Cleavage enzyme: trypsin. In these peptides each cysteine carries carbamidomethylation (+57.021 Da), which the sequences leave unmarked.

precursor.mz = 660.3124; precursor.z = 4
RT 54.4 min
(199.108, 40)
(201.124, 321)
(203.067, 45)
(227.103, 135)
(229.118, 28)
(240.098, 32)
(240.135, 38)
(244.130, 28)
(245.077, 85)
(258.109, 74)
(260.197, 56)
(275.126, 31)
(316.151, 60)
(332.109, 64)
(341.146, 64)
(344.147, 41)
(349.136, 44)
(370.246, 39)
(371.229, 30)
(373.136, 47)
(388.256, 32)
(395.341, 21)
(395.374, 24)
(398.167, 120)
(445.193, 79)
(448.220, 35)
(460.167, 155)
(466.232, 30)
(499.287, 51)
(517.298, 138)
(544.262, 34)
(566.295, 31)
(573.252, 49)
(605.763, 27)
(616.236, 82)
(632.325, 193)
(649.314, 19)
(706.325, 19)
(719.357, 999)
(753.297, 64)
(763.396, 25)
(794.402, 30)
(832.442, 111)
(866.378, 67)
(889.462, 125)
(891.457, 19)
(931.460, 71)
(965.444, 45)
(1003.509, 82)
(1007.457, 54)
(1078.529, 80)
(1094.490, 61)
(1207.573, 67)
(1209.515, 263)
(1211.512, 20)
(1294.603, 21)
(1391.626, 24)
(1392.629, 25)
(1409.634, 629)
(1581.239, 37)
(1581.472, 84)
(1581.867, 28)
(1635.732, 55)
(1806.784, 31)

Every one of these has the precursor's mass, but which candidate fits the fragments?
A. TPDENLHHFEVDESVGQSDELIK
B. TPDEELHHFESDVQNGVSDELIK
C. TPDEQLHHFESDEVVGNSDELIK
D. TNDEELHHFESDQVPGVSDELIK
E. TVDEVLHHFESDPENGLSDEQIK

TVDEVLHHFESDPENGLSDEQIK, labeled E. Series b and y, matched ions: 5 for A, 2 for B, 2 for C, 2 for D and 21 for E.

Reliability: very high, 99%
Peak assignments:
199.108	internal-PE-CO
201.124	b2
203.067	internal-SD
227.103	internal-PE
229.118	internal-EV
240.098	internal-EQ-H2O
245.077	internal-DE
258.109	internal-EQ
260.197	y2
275.126	internal-HH
316.151	b3
332.109	internal-ESD
341.146	internal-PEN
344.147	internal-VDE
370.246	y3-H2O
371.229	y3-NH3
373.136	internal-DEQ
388.256	y3
398.167	internal-PENG
445.193	b4
460.167	internal-SDEQ
466.232	b8++
499.287	y4-H2O
517.298	y4
544.262	b5
632.325	y5
719.357	y6
794.402	b7
832.442	y7
866.378	b15-H2O++
889.462	y8
931.460	b8
1003.509	y9
1078.529	b9
1207.573	b10
1294.603	b11
1391.626	b12-H2O
1392.629	b12-H2O isotope
1409.634	b12
1635.732	b14
1806.784	b16